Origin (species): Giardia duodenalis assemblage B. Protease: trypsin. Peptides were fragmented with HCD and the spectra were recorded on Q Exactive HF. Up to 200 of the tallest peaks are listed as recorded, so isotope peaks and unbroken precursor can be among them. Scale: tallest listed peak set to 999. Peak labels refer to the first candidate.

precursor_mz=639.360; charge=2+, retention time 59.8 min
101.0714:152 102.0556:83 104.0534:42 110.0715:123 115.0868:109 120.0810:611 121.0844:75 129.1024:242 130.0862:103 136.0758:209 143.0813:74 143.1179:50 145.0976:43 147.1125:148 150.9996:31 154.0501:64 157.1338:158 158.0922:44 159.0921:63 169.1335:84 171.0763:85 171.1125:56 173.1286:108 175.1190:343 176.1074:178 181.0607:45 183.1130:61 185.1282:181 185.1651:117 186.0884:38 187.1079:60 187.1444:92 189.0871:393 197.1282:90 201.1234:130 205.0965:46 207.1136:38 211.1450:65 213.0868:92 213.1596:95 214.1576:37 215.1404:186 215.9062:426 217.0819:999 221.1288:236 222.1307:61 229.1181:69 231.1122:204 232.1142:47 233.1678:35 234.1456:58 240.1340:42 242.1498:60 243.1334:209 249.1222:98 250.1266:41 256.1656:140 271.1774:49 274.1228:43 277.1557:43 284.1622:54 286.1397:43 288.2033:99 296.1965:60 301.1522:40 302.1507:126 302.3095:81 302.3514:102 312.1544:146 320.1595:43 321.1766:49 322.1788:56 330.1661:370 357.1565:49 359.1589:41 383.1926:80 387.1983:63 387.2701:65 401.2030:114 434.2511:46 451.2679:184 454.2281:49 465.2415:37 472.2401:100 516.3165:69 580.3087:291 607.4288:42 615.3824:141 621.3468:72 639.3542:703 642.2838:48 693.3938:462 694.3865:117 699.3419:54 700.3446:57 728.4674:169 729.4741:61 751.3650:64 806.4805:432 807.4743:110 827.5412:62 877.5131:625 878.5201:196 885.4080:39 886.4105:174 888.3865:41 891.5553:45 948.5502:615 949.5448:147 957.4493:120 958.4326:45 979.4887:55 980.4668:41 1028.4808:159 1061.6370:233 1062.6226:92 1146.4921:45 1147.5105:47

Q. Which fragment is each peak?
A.
  175.12 y1
  288.20 y2
  451.27 y3
  580.31 y4
  693.39 y5
  806.48 y6
  877.51 y7
  948.55 y8
  1061.64 y9
  217.08 b2
  330.17 b3
  401.20 b4
  472.24 b5
  158.09 y1-17
  271.18 y2-17
  312.15 b3-18
  383.19 b4-18
  454.23 b5-18
  189.09 a2
  639.35 precursor(2+)
  115.09 internal-AA-28
  143.08 internal-AA
  157.13 internal-LA-28
  185.13 internal-LA
  215.14 internal-EL-28
  243.13 internal-EL
  256.17 internal-LAA
  277.16 internal-YL
  102.06 imm E
  136.08 imm Y
  878.52 y7 13C

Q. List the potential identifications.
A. SELAALLEYLR 99%